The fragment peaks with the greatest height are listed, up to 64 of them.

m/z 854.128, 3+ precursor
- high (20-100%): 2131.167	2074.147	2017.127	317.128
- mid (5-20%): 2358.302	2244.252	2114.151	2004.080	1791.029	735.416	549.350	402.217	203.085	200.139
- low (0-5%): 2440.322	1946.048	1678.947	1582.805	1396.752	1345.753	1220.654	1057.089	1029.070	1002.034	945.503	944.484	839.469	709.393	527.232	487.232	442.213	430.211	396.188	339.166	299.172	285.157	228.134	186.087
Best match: MANLGGPELFLAGIGRLDADRFVK
Estimated confidence: very likely
Elemental formula: C115H186N32O32S
Matched intensity: 91%
Cleavages seen: 10 of 23
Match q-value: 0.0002
Precursor neutral mass: 2559.362 Da
Residues whose order the peaks leave open: M1-A2, P7-E8, F10-L11, A12-D18, A19-D20, R21-K24
Assigned peaks:
549.350: y4
735.416: y6
709.393: y13++
839.469: y15++
1791.029: y16
2017.127: y18
2074.147: y19
2131.167: y20
2244.252: y21
2358.302: y22
203.085: b2
317.128: b3
430.211: b4
487.232: b5
1029.070: y19-NH3++
2114.151: y20-NH3
1057.089: y20-H2O++
527.232: b6-NH3
402.217: a4
186.087: internal AN
200.139: internal NL-CO
228.134: internal NL
285.157: internal NLG
299.172: internal ANL

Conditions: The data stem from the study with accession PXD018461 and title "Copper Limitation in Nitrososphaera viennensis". The analysed material came from Nitrososphaera viennensis EN76. Sample details: strain: EN76; material: cells; treatment: copper limitation (TETA chelator); time: 13 days; extract: TRIzol protein extract. Digestion: trypsin. Instrument for these spectra: Q Exactive Plus. Fragments with a clear isotope pattern were recalculated as singly charged ions.